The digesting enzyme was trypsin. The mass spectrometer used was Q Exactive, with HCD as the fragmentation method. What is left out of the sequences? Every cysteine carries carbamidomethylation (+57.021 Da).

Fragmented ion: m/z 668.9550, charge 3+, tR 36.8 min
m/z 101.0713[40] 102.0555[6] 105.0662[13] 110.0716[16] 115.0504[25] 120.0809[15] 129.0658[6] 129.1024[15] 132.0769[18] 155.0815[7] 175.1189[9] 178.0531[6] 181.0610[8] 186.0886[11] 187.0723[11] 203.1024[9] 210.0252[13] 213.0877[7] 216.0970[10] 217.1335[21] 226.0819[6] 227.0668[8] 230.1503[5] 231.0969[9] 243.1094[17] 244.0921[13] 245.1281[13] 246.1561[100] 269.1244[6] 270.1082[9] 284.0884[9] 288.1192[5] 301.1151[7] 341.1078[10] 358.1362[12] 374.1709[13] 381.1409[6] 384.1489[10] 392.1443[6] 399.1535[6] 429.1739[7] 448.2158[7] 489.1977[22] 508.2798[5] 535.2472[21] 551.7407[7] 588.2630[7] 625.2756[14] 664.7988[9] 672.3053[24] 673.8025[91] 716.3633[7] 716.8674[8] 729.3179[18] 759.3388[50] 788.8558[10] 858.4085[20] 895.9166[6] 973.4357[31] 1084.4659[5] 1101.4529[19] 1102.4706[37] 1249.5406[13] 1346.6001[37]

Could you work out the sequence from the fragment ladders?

Converting the precursor at m/z 668.9550 (3+) to neutral mass gives 2003.843 Da.

y ladder (C-terminus first), start = water + proton (19.018):
y1 175.1189: +156.1011 = R
y2 246.1561: +71.0372 = A
y4 448.2158: +202.0597 = a gap, perhaps A + M, or D + S
y5 535.2472: +87.0314 = S
y6 672.3053: +137.0581 = H
y7 759.3388: +87.0335 = S
y8 858.4085: +99.0697 = V
y9 973.4357: +115.0272 = D
y10 1102.4706: +129.0349 = E
y11 1249.5406: +147.0700 = F
y12 1346.6001: +97.0595 = P
Mass difference, last y ion to MH+: 658.25 = a gap of unknown composition

From the N-terminus, the b series, with one proton (1.007) as its origin:
b 115.0504: +114.0431 = tentatively N, or G + G
b 243.1094: +128.0590 = Q
b 358.1362: +115.0268 = D
b 429.1739: +71.0377 = A

From b 429.1739, y 1346.6001 and the neutral mass: 230.08 = a gap, perhaps E + T

These singly charged ions give only part of the sequence: (114.0431 Da)QDA(230.08 Da)PFEDVSHS(202.0597 Da)AR.

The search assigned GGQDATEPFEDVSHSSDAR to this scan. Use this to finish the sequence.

114.0431: GG, 114.043 by calculation
230.08: TE, 230.090 by calculation
202.0597: SD, 202.059 by calculation
Peptide mass: 2003.846 Da (calculated).

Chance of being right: 0.99
Peak assignments:
101.0713  immonium Q
102.0555  immonium E
110.0716  immonium H
115.0504  b2
120.0809  immonium F
175.1189  y1
186.0886  int(GQ)
187.0723  int(DA)
203.1024  int(TE-CO)
213.0877  int(TE-H2O)
216.0970  y4-NH3^2
217.1335  int(PF-CO)
226.0819  b3-NH3
231.0969  int(TE)
243.1094  b3
244.0921  int(QD)
245.1281  int(PF)
246.1561  y2
270.1082  int(DAT-H2O)
288.1192  int(DAT)
301.1151  int(GQD)
341.1078  b4-NH3
358.1362  b4
374.1709  int(EPF)
392.1443  int(FED)
429.1739  b5
448.2158  y4
489.1977  int(PFED)
535.2472  y5
551.7407  y10^2
588.2630  int(PFEDV)
625.2756  y11^2
664.7988  y12-H2O^2
672.3053  y6
673.8025  y12^2
729.3179  y13-H2O^2
759.3388  y7
788.8558  y14^2
858.4085  y8
973.4357  y9
1084.4659  y10-H2O
1102.4706  y10
1249.5406  y11
1346.6001  y12